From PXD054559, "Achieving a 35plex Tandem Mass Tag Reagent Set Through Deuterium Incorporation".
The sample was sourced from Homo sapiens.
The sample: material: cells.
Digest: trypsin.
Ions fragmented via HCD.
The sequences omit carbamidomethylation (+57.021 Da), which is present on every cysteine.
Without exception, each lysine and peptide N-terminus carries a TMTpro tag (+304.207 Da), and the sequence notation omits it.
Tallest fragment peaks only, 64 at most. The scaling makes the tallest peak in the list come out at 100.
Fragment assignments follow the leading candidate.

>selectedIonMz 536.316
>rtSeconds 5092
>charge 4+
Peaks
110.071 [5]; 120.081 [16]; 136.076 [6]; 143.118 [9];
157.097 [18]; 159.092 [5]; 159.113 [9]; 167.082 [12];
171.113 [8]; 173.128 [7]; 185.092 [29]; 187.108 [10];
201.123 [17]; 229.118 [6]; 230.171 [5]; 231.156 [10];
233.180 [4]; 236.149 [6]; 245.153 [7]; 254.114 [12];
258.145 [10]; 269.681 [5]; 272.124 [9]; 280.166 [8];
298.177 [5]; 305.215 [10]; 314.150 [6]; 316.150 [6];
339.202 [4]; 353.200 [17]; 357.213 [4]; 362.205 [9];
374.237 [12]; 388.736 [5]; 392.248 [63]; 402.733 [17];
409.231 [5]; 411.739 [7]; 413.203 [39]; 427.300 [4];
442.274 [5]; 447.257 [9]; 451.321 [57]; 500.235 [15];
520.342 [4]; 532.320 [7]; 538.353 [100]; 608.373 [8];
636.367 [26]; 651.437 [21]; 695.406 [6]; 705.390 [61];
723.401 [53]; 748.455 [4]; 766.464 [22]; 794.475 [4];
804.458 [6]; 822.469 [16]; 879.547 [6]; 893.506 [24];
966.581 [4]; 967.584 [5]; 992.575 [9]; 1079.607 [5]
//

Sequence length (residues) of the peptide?
A total of 15 residues.

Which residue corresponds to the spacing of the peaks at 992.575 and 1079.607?
The step is 87.032; serine (S) has residue mass 87.032 and matches it.

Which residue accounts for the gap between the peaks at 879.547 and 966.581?
For a gap of 87.034, the match is serine (S), with residue mass 87.032.

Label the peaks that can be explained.
451.321 = y1 +K; 538.353 = y2 +S; 269.681 = y2++; 651.437 = y3 +L; 766.464 = y4 +D; 879.547 = y5 +L; 966.581 = y6 +S; 532.320 = y7++ +P; 392.248 = b1 +S; 636.367 = b3 +PF; 723.401 = b4 +S; 822.469 = b5 +V; 893.506 = b6 +A; 992.575 = b7 +V; 1079.607 = b8 +S; 520.342 = y2-H2O; 748.455 = y4-H2O; 705.390 = b4-H2O; 804.458 = b5-H2O; 608.373 = a3; 695.406 = a4; 794.475 = a5; 143.118 = internal VA-CO; 157.097 = internal SP-CO; 159.113 = internal SV-CO; 167.082 = internal SP-H2O; 171.113 = internal VA; 173.128 = internal SL-CO; 185.092 = internal SP; 187.108 = internal SV; 201.123 = internal SL; 229.118 = internal LD; 254.114 = internal SPS-H2O; 258.145 = internal SVA; 272.124 = internal SPS; 280.166 = internal PSL-H2O; 298.177 = internal PSL; 316.150 = internal SLD; 357.213 = internal SVAV; 413.203 = internal PSLD; 120.081 = immonium F; 305.215 = tag ion; 967.584 = y6 13C

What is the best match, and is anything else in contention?
SPFSVAVSPSLDLSK (firm)

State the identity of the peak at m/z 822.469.
The ion b5 accounts for m/z 822.469: the first 5 residues (SPFSV), charge 1+.

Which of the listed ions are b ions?
b1, b3, b4, b5, b6, b7 and b8.

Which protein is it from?
Filamin-A (FLNA, P21333), residues 959 to 973.